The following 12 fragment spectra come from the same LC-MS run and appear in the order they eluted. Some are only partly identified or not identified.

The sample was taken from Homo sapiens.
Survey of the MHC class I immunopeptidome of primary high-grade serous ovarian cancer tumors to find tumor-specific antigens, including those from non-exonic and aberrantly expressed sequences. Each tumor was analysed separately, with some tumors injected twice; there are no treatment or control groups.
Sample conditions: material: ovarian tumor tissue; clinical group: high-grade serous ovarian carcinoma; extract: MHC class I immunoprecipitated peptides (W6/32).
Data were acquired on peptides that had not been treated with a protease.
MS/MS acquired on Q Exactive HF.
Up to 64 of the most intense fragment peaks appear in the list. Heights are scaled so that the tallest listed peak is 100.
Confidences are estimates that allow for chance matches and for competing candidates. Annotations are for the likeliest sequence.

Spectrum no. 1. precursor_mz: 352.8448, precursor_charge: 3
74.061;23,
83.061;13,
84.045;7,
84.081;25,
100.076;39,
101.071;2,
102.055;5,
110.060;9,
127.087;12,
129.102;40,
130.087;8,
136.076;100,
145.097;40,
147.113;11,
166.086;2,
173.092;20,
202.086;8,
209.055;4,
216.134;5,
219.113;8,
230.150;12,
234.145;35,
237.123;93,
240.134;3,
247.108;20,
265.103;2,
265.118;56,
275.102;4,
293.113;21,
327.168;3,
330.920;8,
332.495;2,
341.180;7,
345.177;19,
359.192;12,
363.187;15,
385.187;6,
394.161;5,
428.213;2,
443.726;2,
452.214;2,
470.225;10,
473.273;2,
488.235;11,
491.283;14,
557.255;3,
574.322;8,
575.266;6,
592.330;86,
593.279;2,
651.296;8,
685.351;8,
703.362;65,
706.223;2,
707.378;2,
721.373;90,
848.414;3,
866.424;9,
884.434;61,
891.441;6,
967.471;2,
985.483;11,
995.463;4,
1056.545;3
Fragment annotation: y1++ = 74.061, Imm-E-H2O = 84.045, Imm-K-NH3 = 84.081, Imm-E = 102.055, y1-H2O = 129.102, y1-NH3 = 130.087, Imm-Y = 136.076, a2 = 145.097, y1 = 147.113, b2 = 173.092, y2-H2O = 216.134, internal TK = 230.150, y2 = 234.145, internal TY-CO = 237.123, internal TY-H2O = 247.108, internal TY = 265.118, internal YE-H2O = 275.102, internal YE = 293.113, internal ETK-H2O = 341.180, y3-H2O = 345.177, internal ETK = 359.192, y3 = 363.187, internal TYE = 394.161, y4-H2O = 473.273, internal ETKE = 488.235, y4 = 491.283, y5-H2O = 574.322, y5 = 592.330, y6-H2O = 703.362, y6 = 721.373, y7-H2O = 866.424, y7 = 884.434, y8-H2O = 967.471, y8 = 985.483
Rank 1: ATYETKESK
How sure: almost certain, 99%
Chemical formula: C45H73N11O18; Mass error: -0.9 ppm; Share of listed intensity explained: 84%; Order not shown by the fragments: none

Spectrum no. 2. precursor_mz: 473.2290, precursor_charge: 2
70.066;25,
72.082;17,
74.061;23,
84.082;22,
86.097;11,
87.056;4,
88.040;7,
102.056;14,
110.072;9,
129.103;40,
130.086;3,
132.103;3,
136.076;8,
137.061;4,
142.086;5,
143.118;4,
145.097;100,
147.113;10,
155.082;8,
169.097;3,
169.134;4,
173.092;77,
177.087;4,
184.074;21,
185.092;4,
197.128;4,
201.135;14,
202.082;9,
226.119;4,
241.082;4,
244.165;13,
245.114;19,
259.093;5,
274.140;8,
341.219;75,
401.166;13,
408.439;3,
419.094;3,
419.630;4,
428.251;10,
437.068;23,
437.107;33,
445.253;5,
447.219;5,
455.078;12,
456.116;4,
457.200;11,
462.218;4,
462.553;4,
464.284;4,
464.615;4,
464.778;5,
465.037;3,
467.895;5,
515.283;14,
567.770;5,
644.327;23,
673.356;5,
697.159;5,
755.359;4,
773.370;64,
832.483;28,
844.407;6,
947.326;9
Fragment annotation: Imm-P = 70.066, a1 = 74.061, Imm-K-NH3 = 84.082, Imm-E = 102.056, y1-H2O = 129.103, y1-NH3 = 130.086, a2 = 145.097, y1 = 147.113, b2-H2O = 155.082, b2 = 173.092, internal SP = 185.092, internal EE-H2O = 241.082, y2 = 244.165, internal EE = 259.093, a3 = 274.140, y3 = 341.219, internal ESSP = 401.166, y4 = 428.251, y5 = 515.283, y6 = 644.327, y7-H2O = 755.359, y7 = 773.370, y8 = 844.407
Rank 1: TAEESSPPK
How sure: almost certain, 99%
Chemical formula: C39H64N10O17; Mass error: -1.7 ppm; Share of listed intensity explained: 63%; Source protein: Histone-lysine N-methyltransferase SETD2 (SETD2, Q9BYW2); Residues: 126-134; Order not shown by the fragments: none

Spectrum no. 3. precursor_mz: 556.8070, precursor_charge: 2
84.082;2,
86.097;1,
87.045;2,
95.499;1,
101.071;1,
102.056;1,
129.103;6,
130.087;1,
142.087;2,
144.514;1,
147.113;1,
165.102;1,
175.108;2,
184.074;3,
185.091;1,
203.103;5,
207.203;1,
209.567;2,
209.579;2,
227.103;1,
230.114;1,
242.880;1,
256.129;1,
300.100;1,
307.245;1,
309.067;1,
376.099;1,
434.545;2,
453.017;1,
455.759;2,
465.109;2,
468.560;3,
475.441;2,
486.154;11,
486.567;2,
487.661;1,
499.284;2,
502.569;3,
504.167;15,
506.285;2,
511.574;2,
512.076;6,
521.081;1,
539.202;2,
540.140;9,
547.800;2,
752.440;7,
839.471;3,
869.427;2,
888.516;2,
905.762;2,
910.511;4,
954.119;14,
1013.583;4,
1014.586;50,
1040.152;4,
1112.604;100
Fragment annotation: Imm-K-NH3 = 84.082, y1-H2O = 129.103, y1-NH3 = 130.087, y1 = 147.113, a2 = 175.108, b2-H2O = 185.091, b2 = 203.103, b3-H2O = 256.129, y9++ = 455.759, y5 = 499.284, y10++ = 506.285, parent-H2O++ = 547.800, y7 = 752.440, y8 = 839.471, y9 = 910.511, parent = 1112.604
Rank 1: TTASPRTPGPK
How sure: highly likely, 90%
Chemical formula: C47H81N15O16; Mass error: +0.8 ppm; Share of listed intensity explained: 46%; Source protein: Microtubule-actin cross-linking factor 1, isoforms 6/7 (MACF1, O94854); Residues: 3504-3514; Order not shown by the fragments: P5-R6, T7-P10

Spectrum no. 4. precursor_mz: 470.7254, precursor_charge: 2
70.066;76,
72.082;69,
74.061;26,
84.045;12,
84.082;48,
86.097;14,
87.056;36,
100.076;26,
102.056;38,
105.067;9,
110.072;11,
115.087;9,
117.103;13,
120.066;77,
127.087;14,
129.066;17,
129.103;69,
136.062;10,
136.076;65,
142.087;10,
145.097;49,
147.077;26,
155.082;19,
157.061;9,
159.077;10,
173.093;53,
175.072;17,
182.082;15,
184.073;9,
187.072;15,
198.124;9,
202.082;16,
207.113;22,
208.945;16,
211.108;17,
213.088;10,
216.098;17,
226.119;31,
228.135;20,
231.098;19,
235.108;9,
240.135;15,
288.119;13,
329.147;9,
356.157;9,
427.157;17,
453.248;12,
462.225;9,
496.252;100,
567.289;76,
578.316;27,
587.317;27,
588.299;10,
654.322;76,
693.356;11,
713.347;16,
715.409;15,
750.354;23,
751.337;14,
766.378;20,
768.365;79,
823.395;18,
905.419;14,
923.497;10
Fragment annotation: Imm-T = 74.061, Imm-N = 87.056, Imm-Y = 136.076, a2 = 145.097, b2-H2O = 155.082, b2 = 173.093, y1 = 182.082, internal SAG = 216.098, b4-H2O = 356.157, y4 = 496.252, y5 = 567.289, y6 = 654.322, y7-H2O = 750.354, y7-NH3 = 751.337, y7 = 768.365
Rank 1: ATNSAGTRY
How sure: highly likely, 90%
Chemical formula: C38H61N13O15; Mass error: -5.1 ppm; Share of listed intensity explained: 39%; Order not shown by the fragments: A1-T2, G6-R8

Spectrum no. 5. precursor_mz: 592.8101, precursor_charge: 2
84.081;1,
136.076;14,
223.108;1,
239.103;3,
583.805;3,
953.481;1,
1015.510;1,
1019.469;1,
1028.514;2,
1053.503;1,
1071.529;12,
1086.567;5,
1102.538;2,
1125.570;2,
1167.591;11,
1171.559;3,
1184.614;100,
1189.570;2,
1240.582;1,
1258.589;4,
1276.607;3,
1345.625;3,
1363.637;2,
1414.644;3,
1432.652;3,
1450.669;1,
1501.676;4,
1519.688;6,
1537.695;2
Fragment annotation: parent-H2O++ = 583.805, y9 = 1028.514, b9 = 1053.503, parent = 1184.614
Rank 1: RPQNERANSL
How sure: about even, 60%
Lower-ranked matches: something else - about even, 40%

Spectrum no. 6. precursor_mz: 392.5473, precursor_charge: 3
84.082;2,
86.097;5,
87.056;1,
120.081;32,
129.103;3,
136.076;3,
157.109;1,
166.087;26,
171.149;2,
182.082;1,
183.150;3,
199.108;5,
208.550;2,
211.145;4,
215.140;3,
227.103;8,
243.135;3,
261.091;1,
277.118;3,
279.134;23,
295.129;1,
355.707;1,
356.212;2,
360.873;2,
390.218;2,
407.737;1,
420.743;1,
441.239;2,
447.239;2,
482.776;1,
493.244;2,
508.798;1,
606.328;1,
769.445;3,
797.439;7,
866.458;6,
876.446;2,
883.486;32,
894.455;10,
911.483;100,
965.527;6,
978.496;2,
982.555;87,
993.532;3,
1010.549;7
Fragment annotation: Imm-N = 87.056, Imm-F = 120.081, y1 = 166.087, b6++ = 355.707, b7-H2O++ = 390.218, b8-H2O++ = 447.239, a7 = 769.445, b7 = 797.439, a8 = 883.486, b8-NH3 = 894.455, b8 = 911.483, a9 = 982.555, b9-NH3 = 993.532, b9 = 1010.549
Rank 1: RPQRATSNVF
How sure: highly likely, 90%
Chemical formula: C50H82N18O15; Mass error: -0.5 ppm; Share of listed intensity explained: 75%; Order not shown by the fragments: R1-T6

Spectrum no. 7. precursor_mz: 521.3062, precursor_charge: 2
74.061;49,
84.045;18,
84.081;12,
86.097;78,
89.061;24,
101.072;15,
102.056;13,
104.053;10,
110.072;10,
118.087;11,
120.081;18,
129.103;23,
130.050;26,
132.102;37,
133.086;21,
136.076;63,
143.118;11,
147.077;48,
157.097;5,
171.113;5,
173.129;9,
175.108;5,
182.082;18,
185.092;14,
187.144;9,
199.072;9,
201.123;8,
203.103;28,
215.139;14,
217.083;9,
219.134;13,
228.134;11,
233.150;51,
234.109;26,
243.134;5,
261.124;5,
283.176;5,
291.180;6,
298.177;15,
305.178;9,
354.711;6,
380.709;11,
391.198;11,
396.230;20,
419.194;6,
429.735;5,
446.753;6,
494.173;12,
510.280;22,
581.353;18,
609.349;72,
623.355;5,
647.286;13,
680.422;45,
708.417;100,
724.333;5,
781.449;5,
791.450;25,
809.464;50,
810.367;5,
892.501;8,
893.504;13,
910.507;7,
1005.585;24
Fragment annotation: Imm-T = 74.061, Imm-Q-NH3 = 84.045, Imm-L/I = 86.097, Imm-Q = 101.072, internal GV-CO = 129.103, y1 = 132.102, internal GV = 157.097, internal VT-CO = 173.129, internal TT-CO = 175.108, internal TT-H2O = 185.092, internal VT = 201.123, internal TT = 203.103, y2-H2O = 215.139, y2 = 233.150, b6++ = 305.178, b7++ = 354.711, b8-H2O++ = 396.230, b9-H2O++ = 446.753, b5 = 510.280, a6 = 581.353, b6 = 609.349, a7 = 680.422, b7 = 708.417, b8-H2O = 791.450, b8 = 809.464, b9-H2O = 892.501, b9 = 910.507
Rank 1: RPAQGVVTTL
How sure: more likely than not, 75%
Lower-ranked matches: TTLHRVTTI - less likely, 15%
Another sequence also explains some of the peaks.

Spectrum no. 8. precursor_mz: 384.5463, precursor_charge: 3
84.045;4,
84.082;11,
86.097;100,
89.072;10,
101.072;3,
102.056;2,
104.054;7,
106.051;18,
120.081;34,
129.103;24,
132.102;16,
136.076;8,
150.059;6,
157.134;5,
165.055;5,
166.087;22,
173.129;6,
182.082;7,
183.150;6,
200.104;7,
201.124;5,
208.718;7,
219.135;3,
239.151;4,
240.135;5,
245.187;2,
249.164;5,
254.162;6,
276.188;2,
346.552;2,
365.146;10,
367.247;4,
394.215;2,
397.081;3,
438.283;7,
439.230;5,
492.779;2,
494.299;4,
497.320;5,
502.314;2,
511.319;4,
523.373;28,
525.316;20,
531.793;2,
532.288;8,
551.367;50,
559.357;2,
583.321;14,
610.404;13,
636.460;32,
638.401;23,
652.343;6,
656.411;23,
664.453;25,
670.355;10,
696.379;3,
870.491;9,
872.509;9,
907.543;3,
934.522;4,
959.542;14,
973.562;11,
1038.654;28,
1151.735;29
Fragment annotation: Imm-Q-NH3 = 84.045, Imm-K-NH3 = 84.082, Imm-L/I = 86.097, Imm-Q = 101.072, Imm-M = 104.054, Imm-F = 120.081, y1 = 166.087, b2 = 200.104, b4-NH3 = 439.230, y4 = 494.299, y9-H2O++ = 531.793, y9-NH3++ = 532.288, y6 = 696.379, y8-H2O = 934.522
Rank 1: AQQKAMKSLF
How sure: highly likely, 90%
Chemical formula: C51H86N14O14S; Mass error: +0.2 ppm; Share of listed intensity explained: 28%; Source protein: Cleavage and polyadenylation specificity factor subunit 2 (CPSF2, Q9P2I0); Residues: 674-683; Order not shown by the fragments: A1-Q2, Q3-K4, A5-M6, K7-L9

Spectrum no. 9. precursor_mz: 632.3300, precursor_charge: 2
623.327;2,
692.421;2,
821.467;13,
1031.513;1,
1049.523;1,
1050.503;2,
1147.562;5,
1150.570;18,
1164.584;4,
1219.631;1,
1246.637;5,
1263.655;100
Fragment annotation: parent-H2O++ = 623.327, y5 = 692.421, y6 = 821.467, b8 = 1031.513, y8-H2O = 1049.523, y8-NH3 = 1050.503, y9-NH3 = 1147.562, y9 = 1164.584, parent = 1263.655
Rank 1: VPMDERFRTL
How sure: highly likely, 90%
Chemical formula: C55H90N16O16S; Mass error: +1.0 ppm; Share of listed intensity explained: 84%; Source protein: Tyrosine-protein phosphatase non-receptor type 14 (PTPN14, Q15678); Residues: 891-900; Order not shown by the fragments: P2-D4, R6-R8, T9-L10

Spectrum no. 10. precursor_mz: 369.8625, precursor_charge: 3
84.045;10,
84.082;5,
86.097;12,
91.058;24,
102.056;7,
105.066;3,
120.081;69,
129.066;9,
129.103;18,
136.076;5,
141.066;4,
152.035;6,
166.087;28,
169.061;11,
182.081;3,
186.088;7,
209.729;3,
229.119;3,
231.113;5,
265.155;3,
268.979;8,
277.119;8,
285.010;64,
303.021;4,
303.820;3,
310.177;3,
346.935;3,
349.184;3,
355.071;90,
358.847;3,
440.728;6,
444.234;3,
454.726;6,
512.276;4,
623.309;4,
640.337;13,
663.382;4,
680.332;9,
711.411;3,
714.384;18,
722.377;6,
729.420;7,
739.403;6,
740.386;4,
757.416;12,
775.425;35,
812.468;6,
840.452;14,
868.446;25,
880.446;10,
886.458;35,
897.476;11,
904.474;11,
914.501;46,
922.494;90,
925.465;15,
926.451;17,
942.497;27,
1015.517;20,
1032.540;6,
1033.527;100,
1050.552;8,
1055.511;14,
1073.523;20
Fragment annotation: Imm-E-H2O = 84.045, Imm-L/I = 86.097, Imm-E = 102.056, Imm-F = 120.081, y1 = 166.087, b2-NH3 = 169.061, b2 = 186.088, internal VE = 229.119, y2-H2O = 277.119, b6-NH3++ = 349.184, y5 = 663.382, b6 = 714.384, a8 = 914.501, y7 = 922.494, b8-NH3 = 925.465, b8 = 942.497, y8-H2O = 1032.540, y8-NH3 = 1033.527, y8 = 1050.552
Rank 1: GQCRLRVEF
How sure: almost certain, 99%
Chemical formula: C47H78N16O13S; Mass error: +0.2 ppm; Share of listed intensity explained: 45%; Source protein: Serine/arginine-rich splicing factor 9 (SRSF9, Q13242); Residues: 78-86; Order not shown by the fragments: C3-R4, L5-R6, V7-E8

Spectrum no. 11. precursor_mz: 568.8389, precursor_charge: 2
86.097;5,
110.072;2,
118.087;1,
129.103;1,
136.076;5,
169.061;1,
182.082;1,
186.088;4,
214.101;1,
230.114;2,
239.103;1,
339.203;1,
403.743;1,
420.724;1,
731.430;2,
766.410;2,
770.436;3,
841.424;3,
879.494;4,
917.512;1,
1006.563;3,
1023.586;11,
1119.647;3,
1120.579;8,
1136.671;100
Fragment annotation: Imm-L/I = 86.097, b6++ = 403.743, y6 = 770.436, b7-NH3 = 917.512, y8-NH3 = 1006.563, y8 = 1023.586, parent = 1136.671
Rank 1: LPRPRWQAL
How sure: highly likely, 90%
Chemical formula: C53H85N17O11; Mass error: +1.6 ppm; Share of listed intensity explained: 74%; Source protein: DDB1- and CUL4-associated factor 8 (DCAF8, Q5TAQ9); Residues: 147-155; Order not shown by the fragments: P2-R3, P4-W6, Q7-L9

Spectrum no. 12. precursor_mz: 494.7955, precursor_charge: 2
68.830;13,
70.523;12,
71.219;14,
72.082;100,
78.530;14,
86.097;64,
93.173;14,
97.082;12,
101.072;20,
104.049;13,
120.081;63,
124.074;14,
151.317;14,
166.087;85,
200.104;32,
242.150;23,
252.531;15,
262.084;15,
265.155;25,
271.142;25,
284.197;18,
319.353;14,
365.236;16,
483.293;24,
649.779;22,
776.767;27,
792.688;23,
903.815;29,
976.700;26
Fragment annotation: Imm-V = 72.082, Imm-L/I = 86.097, Imm-Q = 101.072, Imm-F = 120.081, y1 = 166.087, b2 = 200.104, internal LQ = 242.150, y2 = 265.155, b3 = 271.142, internal ALV = 284.197, b5 = 483.293
Rank 1: AQALVLQVF
How sure: almost certain, 98%
Chemical formula: C47H77N11O12; Mass error: +1.1 ppm; Share of listed intensity explained: 61%; Source protein: NudC domain-containing protein 3 (NUDCD3, Q8IVD9); Residues: 58-66; Order not shown by the fragments: A1-Q2, L4-V5, L6-Q7